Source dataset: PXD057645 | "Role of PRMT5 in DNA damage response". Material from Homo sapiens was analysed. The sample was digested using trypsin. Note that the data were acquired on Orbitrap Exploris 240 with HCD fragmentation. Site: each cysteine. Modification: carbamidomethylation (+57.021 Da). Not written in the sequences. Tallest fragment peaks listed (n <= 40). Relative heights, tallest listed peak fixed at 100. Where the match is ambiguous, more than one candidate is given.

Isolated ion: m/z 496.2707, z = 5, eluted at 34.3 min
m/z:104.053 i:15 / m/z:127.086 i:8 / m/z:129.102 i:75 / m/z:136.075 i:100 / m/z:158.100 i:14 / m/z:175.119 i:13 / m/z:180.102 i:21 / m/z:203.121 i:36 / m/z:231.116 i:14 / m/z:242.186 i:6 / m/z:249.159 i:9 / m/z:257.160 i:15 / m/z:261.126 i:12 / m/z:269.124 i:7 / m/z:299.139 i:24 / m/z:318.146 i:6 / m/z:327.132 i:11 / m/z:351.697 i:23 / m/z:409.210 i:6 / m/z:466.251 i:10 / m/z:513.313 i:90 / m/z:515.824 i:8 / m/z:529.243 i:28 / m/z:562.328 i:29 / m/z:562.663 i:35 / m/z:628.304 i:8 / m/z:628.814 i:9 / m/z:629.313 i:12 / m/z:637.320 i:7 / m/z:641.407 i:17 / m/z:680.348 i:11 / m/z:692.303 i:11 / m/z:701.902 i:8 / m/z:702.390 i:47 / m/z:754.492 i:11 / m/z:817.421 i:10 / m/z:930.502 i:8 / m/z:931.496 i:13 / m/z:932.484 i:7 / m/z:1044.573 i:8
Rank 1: IM[Oxidation]GPNYTPGKKEDLYLKPIQR
Confidence in the match: firm, 99%
Mods: oxidation on M2
Formula: C112H181N29O32S
Calculated monoisotopic mass: 2476.3148 Da
Error: +0.9 ppm
Cleavages seen: 11 of 20
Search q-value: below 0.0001
Observed mass: 2476.317 Da
Order taken from the database: I1-M2, P4-N5, P8-K10, K11-D13, L14-Y15, P18-Q20
Labelled peaks:
m/z:104.053 i:15 id:imm M / m/z:127.086 i:8 id:none / m/z:129.102 i:75 id:none / m/z:136.075 i:100 id:imm Y / m/z:158.100 i:14 id:none / m/z:175.119 i:13 id:y1 / m/z:180.102 i:21 id:none / m/z:203.121 i:36 id:none / m/z:231.116 i:14 id:none / m/z:242.186 i:6 id:int LK / m/z:249.159 i:9 id:none / m/z:257.160 i:15 id:y4²⁺ / m/z:261.126 i:12 id:b2 / m/z:269.124 i:7 id:int GPN / m/z:299.139 i:24 id:none / m/z:318.146 i:6 id:b3 / m/z:327.132 i:11 id:none / m/z:351.697 i:23 id:none / m/z:409.210 i:6 id:none / m/z:466.251 i:10 id:none / m/z:513.313 i:90 id:y4 / m/z:515.824 i:8 id:y8²⁺ / m/z:529.243 i:28 id:b5 / m/z:562.328 i:29 id:y14³⁺ / m/z:562.663 i:35 id:y14³⁺ 13C / m/z:628.304 i:8 id:b6-CH4SO / m/z:628.814 i:9 id:none / m/z:629.313 i:12 id:none / m/z:637.320 i:7 id:none / m/z:641.407 i:17 id:y5 / m/z:680.348 i:11 id:none / m/z:692.303 i:11 id:b6 / m/z:701.902 i:8 id:y11²⁺ / m/z:702.390 i:47 id:none / m/z:754.492 i:11 id:y6 / m/z:817.421 i:10 id:none / m/z:930.502 i:8 id:none / m/z:931.496 i:13 id:none / m/z:932.484 i:7 id:none / m/z:1044.573 i:8 id:none